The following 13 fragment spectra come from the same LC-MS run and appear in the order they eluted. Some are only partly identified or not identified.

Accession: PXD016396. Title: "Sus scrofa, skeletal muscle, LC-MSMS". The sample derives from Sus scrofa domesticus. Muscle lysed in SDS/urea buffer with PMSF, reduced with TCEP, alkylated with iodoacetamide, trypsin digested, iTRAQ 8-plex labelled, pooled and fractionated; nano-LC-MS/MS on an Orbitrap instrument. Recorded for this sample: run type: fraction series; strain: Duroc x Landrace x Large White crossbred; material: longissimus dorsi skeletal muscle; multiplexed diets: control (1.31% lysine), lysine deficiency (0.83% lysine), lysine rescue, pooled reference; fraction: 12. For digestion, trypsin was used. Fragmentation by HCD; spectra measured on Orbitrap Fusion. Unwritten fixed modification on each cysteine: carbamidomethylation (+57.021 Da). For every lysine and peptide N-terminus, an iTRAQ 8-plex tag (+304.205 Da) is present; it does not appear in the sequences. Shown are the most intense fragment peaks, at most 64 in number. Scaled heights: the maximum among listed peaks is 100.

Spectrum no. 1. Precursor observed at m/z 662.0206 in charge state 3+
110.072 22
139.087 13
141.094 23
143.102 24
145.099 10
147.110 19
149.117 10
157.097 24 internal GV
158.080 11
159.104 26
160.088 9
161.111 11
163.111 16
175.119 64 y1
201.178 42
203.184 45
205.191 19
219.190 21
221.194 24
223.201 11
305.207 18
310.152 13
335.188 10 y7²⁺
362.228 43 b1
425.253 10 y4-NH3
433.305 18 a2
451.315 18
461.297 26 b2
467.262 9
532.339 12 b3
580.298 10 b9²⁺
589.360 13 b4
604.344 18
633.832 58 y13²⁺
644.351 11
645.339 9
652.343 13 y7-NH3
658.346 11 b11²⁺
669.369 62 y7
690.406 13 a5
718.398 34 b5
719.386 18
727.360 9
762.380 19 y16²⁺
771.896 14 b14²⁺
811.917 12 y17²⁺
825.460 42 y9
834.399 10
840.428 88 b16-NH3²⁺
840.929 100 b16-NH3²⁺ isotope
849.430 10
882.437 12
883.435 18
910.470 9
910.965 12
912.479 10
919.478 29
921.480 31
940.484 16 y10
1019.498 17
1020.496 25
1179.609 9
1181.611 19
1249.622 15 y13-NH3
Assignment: GVAGEP[Oxidation]GRDGVP[Oxidation]GGPGLR 70%; alternatively something unlisted 30%

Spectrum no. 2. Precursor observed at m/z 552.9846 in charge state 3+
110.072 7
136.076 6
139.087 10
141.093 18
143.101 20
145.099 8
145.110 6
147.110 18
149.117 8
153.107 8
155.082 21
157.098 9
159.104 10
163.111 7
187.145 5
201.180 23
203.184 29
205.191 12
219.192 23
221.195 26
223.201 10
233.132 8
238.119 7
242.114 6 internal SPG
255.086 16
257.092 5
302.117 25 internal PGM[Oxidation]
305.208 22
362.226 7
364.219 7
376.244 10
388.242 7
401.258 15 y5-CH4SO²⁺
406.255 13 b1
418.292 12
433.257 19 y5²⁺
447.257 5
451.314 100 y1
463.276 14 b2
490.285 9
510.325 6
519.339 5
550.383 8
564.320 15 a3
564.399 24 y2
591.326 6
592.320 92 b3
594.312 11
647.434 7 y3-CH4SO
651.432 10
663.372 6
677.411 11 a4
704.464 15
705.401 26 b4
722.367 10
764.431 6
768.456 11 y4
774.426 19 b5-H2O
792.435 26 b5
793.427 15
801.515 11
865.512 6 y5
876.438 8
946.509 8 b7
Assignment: TGEISPGM[Oxidation]IK 90%; alternatively TGEISP[Oxidation]GMIK 10%
Precursor error: -3.5 ppm | Share of listed intensity explained: 46% | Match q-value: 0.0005

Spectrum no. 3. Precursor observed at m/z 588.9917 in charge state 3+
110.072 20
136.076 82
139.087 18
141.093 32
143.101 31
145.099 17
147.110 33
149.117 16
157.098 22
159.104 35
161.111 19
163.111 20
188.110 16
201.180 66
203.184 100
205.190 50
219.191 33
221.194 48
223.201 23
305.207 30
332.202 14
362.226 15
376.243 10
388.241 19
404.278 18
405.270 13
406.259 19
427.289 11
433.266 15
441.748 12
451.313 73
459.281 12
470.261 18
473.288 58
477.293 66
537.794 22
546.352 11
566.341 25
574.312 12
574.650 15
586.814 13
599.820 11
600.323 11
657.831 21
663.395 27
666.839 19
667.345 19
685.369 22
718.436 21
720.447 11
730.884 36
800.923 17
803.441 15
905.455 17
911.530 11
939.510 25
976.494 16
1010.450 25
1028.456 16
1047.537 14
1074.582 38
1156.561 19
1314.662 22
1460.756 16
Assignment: unknown

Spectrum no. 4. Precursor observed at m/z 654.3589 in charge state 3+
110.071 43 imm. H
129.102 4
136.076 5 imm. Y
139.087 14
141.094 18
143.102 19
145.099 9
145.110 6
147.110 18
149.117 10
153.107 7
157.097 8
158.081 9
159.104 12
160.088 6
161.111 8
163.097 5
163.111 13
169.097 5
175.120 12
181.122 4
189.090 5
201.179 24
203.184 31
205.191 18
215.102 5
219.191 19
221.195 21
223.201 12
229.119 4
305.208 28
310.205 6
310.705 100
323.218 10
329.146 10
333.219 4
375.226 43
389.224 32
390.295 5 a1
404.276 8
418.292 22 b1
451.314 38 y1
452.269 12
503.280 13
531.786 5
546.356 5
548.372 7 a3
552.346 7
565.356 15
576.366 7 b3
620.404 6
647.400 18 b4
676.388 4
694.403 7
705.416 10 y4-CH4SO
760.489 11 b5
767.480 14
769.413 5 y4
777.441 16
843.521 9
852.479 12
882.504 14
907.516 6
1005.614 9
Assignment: LTGAIMHYGNM[Oxidation]K via the M+1 peak 35%; alternatively LTGAIM[Oxidation]HYGNMK via the M+1 peak 20%; alternatively something unlisted 45%

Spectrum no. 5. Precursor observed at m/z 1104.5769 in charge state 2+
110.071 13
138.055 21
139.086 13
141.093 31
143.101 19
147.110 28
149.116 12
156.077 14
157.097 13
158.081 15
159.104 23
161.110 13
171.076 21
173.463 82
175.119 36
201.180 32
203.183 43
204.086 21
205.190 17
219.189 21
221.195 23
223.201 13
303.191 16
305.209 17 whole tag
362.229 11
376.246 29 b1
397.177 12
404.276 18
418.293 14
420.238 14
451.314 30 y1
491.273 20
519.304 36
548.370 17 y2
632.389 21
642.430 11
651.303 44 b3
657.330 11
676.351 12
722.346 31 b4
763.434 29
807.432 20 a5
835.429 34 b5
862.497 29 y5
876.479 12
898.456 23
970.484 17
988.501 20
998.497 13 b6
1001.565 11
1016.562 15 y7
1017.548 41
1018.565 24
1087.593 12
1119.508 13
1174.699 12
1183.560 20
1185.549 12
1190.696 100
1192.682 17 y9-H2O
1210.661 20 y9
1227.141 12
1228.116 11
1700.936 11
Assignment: ACDALYPPGPP[Oxidation]SNPK 60%; alternatively ACDALYPP[Oxidation]GPPSNPK 5%; alternatively something unlisted 35%

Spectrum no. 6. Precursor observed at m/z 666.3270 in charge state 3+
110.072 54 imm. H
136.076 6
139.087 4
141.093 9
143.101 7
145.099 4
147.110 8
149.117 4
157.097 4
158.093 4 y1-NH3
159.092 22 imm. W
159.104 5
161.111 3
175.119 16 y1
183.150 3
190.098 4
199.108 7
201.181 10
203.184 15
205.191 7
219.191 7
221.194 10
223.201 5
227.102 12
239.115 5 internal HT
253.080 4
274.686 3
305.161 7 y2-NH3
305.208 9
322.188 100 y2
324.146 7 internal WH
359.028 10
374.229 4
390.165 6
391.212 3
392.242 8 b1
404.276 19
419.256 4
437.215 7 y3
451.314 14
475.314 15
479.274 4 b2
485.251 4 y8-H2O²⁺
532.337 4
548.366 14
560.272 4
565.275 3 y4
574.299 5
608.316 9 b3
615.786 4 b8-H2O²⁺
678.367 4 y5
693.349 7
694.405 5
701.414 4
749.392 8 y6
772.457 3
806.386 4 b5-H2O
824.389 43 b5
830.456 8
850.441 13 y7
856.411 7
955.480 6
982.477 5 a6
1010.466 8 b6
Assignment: SSETDWHTAIQN[Deamidated]FR 99%
Precursor error: -0.1 ppm | Share of listed intensity explained: 54% | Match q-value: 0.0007

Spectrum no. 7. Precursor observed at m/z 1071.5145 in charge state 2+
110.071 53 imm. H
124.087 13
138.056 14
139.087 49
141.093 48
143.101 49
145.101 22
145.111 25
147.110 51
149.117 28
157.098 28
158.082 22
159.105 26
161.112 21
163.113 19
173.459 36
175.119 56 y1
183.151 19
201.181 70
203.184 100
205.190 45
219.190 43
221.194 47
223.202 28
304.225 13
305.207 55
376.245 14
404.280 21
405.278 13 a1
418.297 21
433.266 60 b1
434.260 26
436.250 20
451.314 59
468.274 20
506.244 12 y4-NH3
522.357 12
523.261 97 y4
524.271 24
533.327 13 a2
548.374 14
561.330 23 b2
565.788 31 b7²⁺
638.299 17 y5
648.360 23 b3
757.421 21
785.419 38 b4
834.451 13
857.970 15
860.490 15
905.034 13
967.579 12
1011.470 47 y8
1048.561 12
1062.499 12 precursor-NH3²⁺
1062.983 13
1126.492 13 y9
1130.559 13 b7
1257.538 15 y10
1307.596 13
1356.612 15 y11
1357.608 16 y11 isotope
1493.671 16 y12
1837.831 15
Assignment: QQSHVMDIMEDSFNR via the M+1 peak 90%
Share of listed intensity explained: 32% | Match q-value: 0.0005

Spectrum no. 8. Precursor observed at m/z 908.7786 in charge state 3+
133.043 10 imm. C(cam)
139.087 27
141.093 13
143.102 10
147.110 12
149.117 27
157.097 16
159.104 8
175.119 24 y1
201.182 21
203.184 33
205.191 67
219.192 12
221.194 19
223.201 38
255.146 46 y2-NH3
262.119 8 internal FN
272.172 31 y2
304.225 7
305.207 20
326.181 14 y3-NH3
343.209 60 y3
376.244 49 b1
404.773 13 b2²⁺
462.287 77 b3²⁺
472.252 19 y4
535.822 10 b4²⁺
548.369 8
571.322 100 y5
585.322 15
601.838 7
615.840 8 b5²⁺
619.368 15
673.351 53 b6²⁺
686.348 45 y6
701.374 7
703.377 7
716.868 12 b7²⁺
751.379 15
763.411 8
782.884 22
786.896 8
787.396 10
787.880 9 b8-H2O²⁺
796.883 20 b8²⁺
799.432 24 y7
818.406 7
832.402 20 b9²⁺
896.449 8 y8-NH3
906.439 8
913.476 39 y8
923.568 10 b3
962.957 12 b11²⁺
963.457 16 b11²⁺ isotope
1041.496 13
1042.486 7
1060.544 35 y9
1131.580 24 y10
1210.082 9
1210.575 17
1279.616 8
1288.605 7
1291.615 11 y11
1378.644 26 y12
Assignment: AKDFCDSCAFNIDVEAPR via the M+1 peak 99%
Share of listed intensity explained: 61% | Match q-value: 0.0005

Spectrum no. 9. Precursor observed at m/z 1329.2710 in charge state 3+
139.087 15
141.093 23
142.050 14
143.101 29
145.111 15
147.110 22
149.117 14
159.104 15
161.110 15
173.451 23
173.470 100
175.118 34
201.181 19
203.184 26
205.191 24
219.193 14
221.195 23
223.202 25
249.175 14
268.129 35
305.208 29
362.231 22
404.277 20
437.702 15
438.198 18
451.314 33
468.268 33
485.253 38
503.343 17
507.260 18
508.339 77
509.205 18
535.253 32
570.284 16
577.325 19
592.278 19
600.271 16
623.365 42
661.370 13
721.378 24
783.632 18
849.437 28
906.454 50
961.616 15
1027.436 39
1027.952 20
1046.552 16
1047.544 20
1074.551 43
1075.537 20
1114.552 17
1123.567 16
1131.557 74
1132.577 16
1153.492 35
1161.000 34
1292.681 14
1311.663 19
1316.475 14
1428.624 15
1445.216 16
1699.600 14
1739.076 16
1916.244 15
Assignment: none found

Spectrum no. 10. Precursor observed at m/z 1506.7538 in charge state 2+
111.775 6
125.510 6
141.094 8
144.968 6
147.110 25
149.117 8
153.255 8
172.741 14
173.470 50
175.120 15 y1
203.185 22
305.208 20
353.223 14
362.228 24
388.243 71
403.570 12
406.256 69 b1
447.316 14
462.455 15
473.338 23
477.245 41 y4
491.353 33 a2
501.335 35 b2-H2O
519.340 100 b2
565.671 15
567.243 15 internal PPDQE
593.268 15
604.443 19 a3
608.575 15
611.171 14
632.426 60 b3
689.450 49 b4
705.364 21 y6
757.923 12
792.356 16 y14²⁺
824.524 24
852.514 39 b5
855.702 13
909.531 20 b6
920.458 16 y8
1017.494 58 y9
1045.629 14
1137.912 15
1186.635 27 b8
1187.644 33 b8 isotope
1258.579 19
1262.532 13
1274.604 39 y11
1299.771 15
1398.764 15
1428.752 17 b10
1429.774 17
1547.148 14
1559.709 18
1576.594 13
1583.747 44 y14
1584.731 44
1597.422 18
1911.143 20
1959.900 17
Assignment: TLLGYGYNIEPPDQEPSQVESQSR via the M+1 peak 99%
Share of listed intensity explained: 52% | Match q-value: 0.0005

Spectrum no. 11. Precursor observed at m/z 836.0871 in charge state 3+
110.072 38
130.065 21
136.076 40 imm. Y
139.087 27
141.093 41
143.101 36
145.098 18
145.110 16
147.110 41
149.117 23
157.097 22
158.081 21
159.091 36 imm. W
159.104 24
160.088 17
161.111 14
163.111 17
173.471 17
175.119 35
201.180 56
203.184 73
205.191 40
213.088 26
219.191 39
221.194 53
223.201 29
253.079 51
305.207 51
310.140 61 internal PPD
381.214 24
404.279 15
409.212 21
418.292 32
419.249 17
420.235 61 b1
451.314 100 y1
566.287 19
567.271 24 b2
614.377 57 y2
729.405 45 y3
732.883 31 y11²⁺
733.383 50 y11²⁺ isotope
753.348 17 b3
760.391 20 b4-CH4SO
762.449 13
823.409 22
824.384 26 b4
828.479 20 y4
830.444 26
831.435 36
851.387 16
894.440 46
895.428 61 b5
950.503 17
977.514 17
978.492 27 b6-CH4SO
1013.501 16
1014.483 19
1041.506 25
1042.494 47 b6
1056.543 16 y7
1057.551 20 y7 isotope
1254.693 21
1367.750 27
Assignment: N[Deamidated]M[Oxidation]WAAFPPDVGGNVDYK 98%
Precursor error: -2.6 ppm | Share of listed intensity explained: 37% | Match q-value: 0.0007

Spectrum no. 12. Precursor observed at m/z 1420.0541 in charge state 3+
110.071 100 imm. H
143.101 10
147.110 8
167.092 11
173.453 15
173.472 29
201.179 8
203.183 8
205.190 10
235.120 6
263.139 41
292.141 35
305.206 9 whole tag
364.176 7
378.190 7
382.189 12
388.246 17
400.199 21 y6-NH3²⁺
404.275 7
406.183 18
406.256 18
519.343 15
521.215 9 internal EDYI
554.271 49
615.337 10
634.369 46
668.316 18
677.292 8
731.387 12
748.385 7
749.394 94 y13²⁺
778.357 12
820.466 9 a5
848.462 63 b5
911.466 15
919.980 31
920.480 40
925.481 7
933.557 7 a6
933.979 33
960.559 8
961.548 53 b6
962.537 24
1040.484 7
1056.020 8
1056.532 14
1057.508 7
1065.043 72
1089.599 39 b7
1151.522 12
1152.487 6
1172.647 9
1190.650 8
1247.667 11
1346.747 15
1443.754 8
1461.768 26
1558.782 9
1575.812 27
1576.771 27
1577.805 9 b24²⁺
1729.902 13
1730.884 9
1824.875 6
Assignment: STIQNLQSFDPFADATKGDDLLPAGTEDYIHIR via the M+1 peak 55%; alternatively something unlisted 45%

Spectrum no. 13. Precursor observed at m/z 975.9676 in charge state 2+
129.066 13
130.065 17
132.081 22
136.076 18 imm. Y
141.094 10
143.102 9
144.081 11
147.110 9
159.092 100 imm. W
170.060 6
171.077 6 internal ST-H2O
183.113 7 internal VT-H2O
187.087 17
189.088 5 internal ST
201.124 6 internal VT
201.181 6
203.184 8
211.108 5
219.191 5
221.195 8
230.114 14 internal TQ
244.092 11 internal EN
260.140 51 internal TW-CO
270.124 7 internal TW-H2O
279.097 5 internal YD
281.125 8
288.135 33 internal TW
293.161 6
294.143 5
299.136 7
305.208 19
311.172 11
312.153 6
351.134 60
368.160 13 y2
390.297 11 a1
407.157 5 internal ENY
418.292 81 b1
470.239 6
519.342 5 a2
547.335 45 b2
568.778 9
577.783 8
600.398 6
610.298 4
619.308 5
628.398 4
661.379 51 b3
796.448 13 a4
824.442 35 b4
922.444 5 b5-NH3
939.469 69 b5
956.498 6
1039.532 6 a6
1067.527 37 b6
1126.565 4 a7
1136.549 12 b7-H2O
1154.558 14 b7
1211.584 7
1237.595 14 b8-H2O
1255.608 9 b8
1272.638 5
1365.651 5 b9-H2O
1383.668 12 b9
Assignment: IENYDQSTQVTWY 99%
Precursor error: -5.5 ppm | Share of listed intensity explained: 68% | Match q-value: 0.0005